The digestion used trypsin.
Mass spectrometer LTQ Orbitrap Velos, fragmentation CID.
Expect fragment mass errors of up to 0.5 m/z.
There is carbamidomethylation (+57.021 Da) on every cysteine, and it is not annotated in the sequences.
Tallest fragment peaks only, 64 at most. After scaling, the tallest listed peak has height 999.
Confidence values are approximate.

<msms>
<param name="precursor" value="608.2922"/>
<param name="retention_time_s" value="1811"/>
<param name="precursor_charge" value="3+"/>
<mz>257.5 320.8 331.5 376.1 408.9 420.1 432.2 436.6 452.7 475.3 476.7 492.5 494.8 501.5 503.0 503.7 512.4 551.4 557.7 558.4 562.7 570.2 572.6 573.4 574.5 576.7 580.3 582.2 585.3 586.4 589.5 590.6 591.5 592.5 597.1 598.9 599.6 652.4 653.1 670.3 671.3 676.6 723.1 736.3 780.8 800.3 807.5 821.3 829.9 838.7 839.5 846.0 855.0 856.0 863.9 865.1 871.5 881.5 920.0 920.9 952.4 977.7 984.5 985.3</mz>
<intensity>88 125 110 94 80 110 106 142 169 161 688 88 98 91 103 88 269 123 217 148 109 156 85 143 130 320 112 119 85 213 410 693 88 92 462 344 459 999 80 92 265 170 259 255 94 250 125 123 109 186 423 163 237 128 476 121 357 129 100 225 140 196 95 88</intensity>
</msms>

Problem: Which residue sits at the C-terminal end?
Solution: Lysine, symbol K.

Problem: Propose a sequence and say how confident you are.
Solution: QTSCQAYIAENPEALK, confident

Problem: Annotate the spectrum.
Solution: 476.7 is b8++, 871.5 is y8, 576.7 is b10++, 512.4 is b9++, 671.3 is y6, 800.3 is y7, 436.6 is y8++, 952.4 is b8, 821.3 is b7-H2O, 331.5 is y3, 984.5 is y9

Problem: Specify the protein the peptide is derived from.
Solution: Pre-mRNA-splicing factor ATP-dependent RNA helicase prp22 like protein (HYQ45_018965, A0A8I3AKL3), residues 1112 to 1127 (shared; other genes: 5).

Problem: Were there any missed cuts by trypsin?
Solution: Zero missed sites.

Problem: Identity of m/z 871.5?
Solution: Assignment for m/z 871.5: y8, i.e. the last 8 residues (AENPEALK), charge 1+.